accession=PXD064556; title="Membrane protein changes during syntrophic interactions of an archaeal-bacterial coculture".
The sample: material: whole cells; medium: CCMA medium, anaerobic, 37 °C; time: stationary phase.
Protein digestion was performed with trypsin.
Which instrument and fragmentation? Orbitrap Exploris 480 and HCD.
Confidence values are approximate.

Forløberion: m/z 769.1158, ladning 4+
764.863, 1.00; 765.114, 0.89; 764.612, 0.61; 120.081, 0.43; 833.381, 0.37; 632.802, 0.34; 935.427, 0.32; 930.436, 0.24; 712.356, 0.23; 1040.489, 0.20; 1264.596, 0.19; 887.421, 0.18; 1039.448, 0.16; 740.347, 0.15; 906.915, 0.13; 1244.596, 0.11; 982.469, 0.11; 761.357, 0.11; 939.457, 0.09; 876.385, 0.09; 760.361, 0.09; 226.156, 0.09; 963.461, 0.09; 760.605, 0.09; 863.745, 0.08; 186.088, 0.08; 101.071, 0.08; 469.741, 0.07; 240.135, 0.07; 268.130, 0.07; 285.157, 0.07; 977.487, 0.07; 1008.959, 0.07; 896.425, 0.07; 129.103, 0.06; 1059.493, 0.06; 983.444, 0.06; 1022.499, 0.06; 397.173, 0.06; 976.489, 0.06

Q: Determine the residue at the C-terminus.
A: R, that is, arginine.

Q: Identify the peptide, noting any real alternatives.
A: QGVEASRLDTFGFGESQPKYDNGTEQGR - firm

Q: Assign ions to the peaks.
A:
a(1)	101.071
immonium F	120.081
b(2)	186.088
internal PK	226.156
b(3)-NH3	268.130
b(3)	285.157
b(4)-NH3	397.173
b(9)-H2O++	469.741
y(11)++	632.802
y(13)++	740.347
y(7)	761.357
prec-H2O++++	764.612
prec-NH3++++	764.863
prec-NH3++++ isotope	765.114
y(15)++	833.381
y(23)+++	863.745
y(8)	876.385
y(24)+++	887.421
b(17)-H2O++	896.425
y(16)++	906.915
y(25)+++	930.436
y(17)++	935.427
b(9)-NH3	939.457
y(26)+++	963.461
y(27)+++	982.469
y(18)++	1008.959
y(9)	1039.448
y(19)++	1059.493
b(12)-NH3	1244.596
y(11)	1264.596